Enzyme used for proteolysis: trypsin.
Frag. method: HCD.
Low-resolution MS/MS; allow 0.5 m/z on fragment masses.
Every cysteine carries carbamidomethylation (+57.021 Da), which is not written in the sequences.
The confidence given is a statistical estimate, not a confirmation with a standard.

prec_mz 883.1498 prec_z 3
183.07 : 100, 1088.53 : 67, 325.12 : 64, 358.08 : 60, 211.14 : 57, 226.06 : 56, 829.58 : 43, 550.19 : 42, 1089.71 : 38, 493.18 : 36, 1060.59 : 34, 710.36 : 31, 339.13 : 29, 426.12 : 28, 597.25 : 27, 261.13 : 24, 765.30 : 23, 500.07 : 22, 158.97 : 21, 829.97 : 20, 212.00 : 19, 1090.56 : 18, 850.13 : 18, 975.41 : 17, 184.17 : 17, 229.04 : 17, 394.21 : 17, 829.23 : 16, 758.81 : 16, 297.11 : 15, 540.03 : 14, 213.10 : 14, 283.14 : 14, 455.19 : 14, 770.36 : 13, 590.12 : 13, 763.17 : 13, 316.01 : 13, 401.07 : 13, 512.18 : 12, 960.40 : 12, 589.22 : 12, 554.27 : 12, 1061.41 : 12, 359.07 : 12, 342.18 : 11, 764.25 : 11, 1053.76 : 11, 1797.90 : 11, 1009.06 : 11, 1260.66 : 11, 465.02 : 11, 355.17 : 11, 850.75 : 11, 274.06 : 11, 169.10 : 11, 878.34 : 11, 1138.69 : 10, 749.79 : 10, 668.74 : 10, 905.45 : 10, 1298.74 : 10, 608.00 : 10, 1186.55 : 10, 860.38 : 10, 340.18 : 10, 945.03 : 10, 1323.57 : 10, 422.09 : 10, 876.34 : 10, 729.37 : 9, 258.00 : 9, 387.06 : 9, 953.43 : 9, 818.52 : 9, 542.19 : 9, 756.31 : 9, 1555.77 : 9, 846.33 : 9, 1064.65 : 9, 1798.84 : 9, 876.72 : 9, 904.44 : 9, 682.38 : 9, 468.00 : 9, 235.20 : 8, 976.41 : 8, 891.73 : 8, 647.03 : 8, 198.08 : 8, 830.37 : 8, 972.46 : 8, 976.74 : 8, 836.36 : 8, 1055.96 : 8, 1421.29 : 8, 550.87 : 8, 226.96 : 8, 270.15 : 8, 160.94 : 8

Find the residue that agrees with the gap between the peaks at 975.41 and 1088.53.
The distance between the peaks is 113.12, which fits the residue mass of leucine or isoleucine (L/I), 113.08.

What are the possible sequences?
  KGGPPLPQEAIPLQEELPAPQVPIE	0.99

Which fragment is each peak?
- 261.13: y2+
- 358.08: y3+
- 682.38: y6+
- 550.19: b6+
- 904.44: b9+
- 975.41: b10+
- 1088.53: b11+
- 1298.74: b13+
- 1555.77: b15+
- 1797.90: b17+
- 226.06: b3-NH3+
- 359.07: y3+ isotope
- 976.41: b10+ isotope
- 1089.71: b11+ isotope
- 1798.84: b17+ isotope

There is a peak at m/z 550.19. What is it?
m/z 550.19 is identified as b6+, representing the first 6 residues (KGGPPL), charge 1+.

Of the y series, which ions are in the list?
y2, y3 and y6.